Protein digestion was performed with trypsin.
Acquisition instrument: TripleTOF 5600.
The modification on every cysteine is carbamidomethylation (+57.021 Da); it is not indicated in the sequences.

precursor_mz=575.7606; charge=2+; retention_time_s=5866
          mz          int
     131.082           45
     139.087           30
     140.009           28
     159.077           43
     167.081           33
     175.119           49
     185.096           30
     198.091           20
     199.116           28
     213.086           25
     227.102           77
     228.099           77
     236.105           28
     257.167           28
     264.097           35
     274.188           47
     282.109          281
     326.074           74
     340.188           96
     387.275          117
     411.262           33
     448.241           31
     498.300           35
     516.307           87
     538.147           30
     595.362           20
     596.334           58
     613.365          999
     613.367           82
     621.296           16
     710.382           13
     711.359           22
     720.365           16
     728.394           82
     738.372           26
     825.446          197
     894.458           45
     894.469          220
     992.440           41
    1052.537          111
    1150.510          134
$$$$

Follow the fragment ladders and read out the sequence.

Precursor neutral mass is 1149.507 Da (m/z 575.7606, charge state 2+).

The y series goes from the C-terminus, and its starting value is water plus a proton (19.018):
y1 175.119: +156.101 = R
y2 274.188: +99.069 = V
y3 387.275: +113.087 = L/I
y4 516.307: +129.032 = E
y5 613.367: +97.060 = P
y6 728.394: +115.027 = D
y7 825.446: +97.052 = P
y8 992.440: +166.994 = S(+79.97)
Delta (MH+ - last y): 158.07 = possibly A + S, or G + T

b ladder (N-terminus first), start = proton (1.007):
b2 159.077: +158.070 = possibly A + S, or G + T
b3 326.074: +166.997 = S(+79.97)
b5 538.147: +212.073 = possibly D + P

Together the steps give [158.070]S[+79.9663]PDPELVR, with each open stretch written as its mass. Mass does not tell L from I, so L stands for either.

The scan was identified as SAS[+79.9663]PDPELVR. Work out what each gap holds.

158.070 = SA (calculated 158.069)
The peptide's calculated mass is 1149.507 Da.

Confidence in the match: 0.99
Assigned peaks: 131.08: a2; 159.08: b2; 175.12: y1; 228.10: b3-H3PO4; 274.19: y2; 326.07: b3; 340.19: PEL internal; 387.28: y3; 498.30: y4-H2O; 516.31: y4; 538.15: b5; 595.36: y5-H2O; 596.33: y5-NH3; 613.37: y5; 710.38: y6-H2O; 711.36: y6-NH3; 728.39: y6; 825.45: y7; 894.47: y8-H3PO4; 992.44: y8; 1150.51: precursor